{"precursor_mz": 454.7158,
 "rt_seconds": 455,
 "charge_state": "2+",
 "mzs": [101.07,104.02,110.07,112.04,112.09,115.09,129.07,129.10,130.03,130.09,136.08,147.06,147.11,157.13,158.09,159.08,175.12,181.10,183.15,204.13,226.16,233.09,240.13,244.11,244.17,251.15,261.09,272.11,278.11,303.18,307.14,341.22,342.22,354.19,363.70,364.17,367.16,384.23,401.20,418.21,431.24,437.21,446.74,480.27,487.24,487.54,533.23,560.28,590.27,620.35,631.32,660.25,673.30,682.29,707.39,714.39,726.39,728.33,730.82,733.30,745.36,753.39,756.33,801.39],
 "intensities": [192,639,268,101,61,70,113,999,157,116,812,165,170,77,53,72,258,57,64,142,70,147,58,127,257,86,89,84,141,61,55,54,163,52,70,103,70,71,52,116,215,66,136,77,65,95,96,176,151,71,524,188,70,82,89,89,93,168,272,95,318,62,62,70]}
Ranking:
- YNAEQQR (0.99)
Bond coverage: 6 of 6; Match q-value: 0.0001; Protein match: Aldo/keto reductase (Amuc_1160, B2URA0); Location: 372-378; Taxon: Akkermansia muciniphila
Fragment assignments:
101.07	immonium Q
112.09	immonium R-NH3
136.08	immonium Y
158.09	y1-NH3
175.12	y1
261.09	b2-NH3
278.11	b2
303.18	y2
431.24	y3
560.28	y4
631.32	y5
728.33	y6-NH3
745.36	y6

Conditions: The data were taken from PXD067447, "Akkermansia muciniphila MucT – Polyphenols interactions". organism=Akkermansia muciniphila ATCC BAA-835. Sample conditions: strain: MucT (ATCC BAA-835); material: cells; medium: basal medium; treatment: vehicle control; time: 21 h. Proteolysis was carried out with trypsin. The spectra come from Orbitrap Exploris 480, and fragmentation was by HCD.